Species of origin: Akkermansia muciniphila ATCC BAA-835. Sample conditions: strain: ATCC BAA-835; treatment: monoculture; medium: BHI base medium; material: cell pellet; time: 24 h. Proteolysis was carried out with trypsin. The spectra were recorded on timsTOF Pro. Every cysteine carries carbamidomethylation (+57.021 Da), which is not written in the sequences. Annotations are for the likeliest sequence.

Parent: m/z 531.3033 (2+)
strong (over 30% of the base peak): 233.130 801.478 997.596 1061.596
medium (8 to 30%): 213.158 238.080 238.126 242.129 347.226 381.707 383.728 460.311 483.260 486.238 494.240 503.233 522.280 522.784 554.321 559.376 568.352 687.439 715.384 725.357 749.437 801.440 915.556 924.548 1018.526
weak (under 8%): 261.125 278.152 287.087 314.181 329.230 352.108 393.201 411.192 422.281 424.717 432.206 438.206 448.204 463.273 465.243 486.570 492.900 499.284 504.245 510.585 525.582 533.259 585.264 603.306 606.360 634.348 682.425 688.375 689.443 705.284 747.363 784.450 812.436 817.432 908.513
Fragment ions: 233.130: a_2 | 261.125: b_2 | 347.226: y_3 | 460.311: y_4 | 503.233: b_4 | 522.784: prec-NH3^2 | 559.376: y_5 | 585.264: b_5-NH3 | 687.439: y_6 | 715.384: b_6 | 784.450: y_7-NH3 | 801.478: y_7 | 1061.596: prec
Interpretation: M(+15.99)LNQVLVTK
ID confidence: very high, 99%
Modified residues: oxidation on M1 | Formula: C46H84N12O14S | Mass error: -2.8 ppm | Backbone bonds with an ion: 5 of 8 | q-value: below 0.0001 | From protein: Succinate--CoA ligase [ADP-forming] subunit beta (sucC, B2UMH5) | Location: 83-91 | Species: Akkermansia muciniphila | Neutral mass: 1060.592 Da | Stretches of unproven order: M1-L2, V7-K9